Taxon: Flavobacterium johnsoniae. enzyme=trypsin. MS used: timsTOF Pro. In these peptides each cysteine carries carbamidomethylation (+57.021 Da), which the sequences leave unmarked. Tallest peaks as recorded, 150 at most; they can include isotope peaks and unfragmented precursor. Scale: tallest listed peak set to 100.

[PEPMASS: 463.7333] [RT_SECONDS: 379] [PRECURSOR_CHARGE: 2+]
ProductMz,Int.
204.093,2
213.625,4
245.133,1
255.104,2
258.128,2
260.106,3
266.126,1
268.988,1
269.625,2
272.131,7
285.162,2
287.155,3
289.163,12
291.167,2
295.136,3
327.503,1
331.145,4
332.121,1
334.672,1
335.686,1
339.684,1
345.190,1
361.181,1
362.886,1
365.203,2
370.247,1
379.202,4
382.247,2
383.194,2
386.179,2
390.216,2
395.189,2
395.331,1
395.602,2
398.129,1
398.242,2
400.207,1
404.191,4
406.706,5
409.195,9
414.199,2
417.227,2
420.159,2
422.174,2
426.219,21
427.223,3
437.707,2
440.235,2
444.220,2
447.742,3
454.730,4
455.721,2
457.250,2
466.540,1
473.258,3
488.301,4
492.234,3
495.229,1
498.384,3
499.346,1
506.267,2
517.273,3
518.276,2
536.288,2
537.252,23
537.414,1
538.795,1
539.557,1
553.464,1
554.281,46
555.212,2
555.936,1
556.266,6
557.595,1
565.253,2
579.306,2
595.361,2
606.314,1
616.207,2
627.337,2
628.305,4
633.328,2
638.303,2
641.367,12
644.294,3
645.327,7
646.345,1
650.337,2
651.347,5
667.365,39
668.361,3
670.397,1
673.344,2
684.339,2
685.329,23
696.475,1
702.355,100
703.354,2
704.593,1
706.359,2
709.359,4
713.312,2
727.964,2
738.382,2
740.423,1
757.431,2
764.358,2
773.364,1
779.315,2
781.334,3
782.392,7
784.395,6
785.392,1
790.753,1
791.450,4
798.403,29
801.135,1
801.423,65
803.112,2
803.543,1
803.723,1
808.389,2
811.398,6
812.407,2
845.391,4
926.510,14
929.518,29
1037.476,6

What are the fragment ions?
289.163 (y2), 426.219 (y3), 554.281 (y4), 667.365 (y5), 798.403 (y6), 260.106 (b3), 638.303 (b6), 272.131 (y2-NH3), 409.195 (y3-NH3), 537.252 (y4-NH3), 650.337 (y5-NH3), 454.730 (prec-H2O++), 427.223 (y3 isotope)

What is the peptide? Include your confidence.
GAMLQHNR, 0.99